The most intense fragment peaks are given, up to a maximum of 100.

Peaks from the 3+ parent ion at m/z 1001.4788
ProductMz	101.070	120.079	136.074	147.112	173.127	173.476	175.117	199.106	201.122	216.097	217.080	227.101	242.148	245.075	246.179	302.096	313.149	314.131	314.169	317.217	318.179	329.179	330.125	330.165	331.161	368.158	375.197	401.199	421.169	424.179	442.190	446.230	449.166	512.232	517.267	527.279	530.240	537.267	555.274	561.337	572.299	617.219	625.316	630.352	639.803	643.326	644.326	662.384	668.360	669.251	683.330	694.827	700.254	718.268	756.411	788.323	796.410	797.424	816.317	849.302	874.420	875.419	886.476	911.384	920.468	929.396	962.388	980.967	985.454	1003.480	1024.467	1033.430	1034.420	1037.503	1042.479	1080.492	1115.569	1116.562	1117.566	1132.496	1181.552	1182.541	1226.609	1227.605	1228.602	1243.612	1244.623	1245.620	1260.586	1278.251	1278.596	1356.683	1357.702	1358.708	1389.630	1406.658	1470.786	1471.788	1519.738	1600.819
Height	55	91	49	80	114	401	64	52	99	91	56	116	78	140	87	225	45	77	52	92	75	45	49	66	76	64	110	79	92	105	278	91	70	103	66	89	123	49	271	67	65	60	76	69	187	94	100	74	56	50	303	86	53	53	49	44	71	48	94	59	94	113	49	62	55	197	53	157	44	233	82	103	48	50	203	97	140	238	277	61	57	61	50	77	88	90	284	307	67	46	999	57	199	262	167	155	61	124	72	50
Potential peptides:
- DEGFYGFLLPESQIQPTC[+57.0215]EETMLAVK - 99%
Modified residues: carbamidomethylation on C18; Monoisotopic mass: 3001.4089 Da; Share of listed intensity explained: 47%; Backbone bonds with an ion: 18 of 25; Order not fixed by the main ion series: D1-E2, Y5-G6, P10-Q13, M22-L23
Marked peaks: 101.070 -> immonium Q | 120.079 -> immonium F | 136.074 -> immonium Y | 147.112 -> y1 | 217.080 -> a2 | 245.075 -> b2 | 246.179 -> y2 | 302.096 -> b3 | 314.131 -> internal-PES | 317.217 -> y3 | 318.179 -> internal-GFL | 329.179 -> internal-SQI | 368.158 -> internal-GFY | 421.169 -> a4 | 442.190 -> internal-PESQ | 449.166 -> b4 | 555.274 -> internal-PESQI | 561.337 -> y5 | 617.219 -> internal-PTC[+57.0215]EE | 639.803 -> y11++ | 662.384 -> y6 | 669.251 -> b6 | 683.330 -> internal-PESQIQ | 694.827 -> y12-H2O++ | 718.268 -> internal-PTC[+57.0215]EET | 788.323 -> a7 | 816.317 -> b7 | 911.384 -> b8-H2O | 920.468 -> y8 | 929.396 -> b8 | 980.967 -> y17++ | 1024.467 -> b9-H2O | 1037.503 -> y18++ | 1042.479 -> b9 | 1080.492 -> y9 | 1181.552 -> y10 | 1260.586 -> y11-H2O | 1278.596 -> y11 | 1389.630 -> y12-NH3 | 1406.658 -> y12 | 1519.738 -> y13
Probably mixed in: SLEAELLQLQEDLAAAER (2+), giving 175.117 -> y1 | 201.122 -> b2 | 330.165 -> b3 | 375.197 -> y3 | 401.199 -> b4 | 446.230 -> y4 | 517.267 -> y5 | 530.240 -> b5 | 630.352 -> y6 | 643.326 -> b6 | 756.411 -> b7 | 874.420 -> y8 | 1243.612 -> y11

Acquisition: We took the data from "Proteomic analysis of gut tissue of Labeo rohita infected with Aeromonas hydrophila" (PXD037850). The sample was obtained from Labeo rohita. Sample conditions: material: intestine tissue; treatment: vehicle (PBS injection); time: 48 hours post infection. The protein sample was treated with trypsin for digestion. Mass spectrometer: Orbitrap Fusion. Fragmentation method: HCD.